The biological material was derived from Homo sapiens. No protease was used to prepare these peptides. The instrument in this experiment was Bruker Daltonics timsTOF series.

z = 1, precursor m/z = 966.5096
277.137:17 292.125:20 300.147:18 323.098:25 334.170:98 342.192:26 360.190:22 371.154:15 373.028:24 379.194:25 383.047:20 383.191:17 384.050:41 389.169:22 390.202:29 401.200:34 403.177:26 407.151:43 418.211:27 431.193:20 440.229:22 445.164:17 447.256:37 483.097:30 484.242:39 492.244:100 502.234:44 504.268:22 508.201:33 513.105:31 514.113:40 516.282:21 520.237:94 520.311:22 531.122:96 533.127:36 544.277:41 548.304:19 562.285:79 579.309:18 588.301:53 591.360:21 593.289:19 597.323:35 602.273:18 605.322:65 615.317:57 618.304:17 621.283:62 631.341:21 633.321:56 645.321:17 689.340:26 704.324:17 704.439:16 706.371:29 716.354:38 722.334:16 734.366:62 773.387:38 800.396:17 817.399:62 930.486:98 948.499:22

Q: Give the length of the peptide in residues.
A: Its length is 9 residues.

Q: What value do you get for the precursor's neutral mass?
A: First m/z − 1.00728, then × 1: 965.502 Da.

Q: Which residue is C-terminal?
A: It is leucine or isoleucine (L/I).

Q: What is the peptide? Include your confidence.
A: GYLIDATTI
Assignment confidence: 0.99
Alternatives: none found

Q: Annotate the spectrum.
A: b3 = 334.170; b5 = 562.285; a6 = 605.322; b7 = 734.366; b8-H2O = 817.399; b6-H2O = 615.317; b6 = 633.321; b5-H2O = 544.277; b7-H2O = 716.354; b4 = 447.256; int IDAT = 401.200; a7 = 706.371; prec-H2O = 948.499; int DATT = 389.169

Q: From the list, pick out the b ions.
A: b3, b4, b5, b6 and b7.

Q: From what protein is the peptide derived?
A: Polycomb group RING finger protein 6 (PCGF6, Q9BYE7), residues 139 to 147.

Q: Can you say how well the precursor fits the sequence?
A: By calculation the m/z is 966.5142, which means an error of -4.8 ppm.

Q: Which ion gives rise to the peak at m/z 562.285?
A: The peak at m/z 562.285 is assigned to b5, which represents the first 5 residues (GYLID), charge 1+.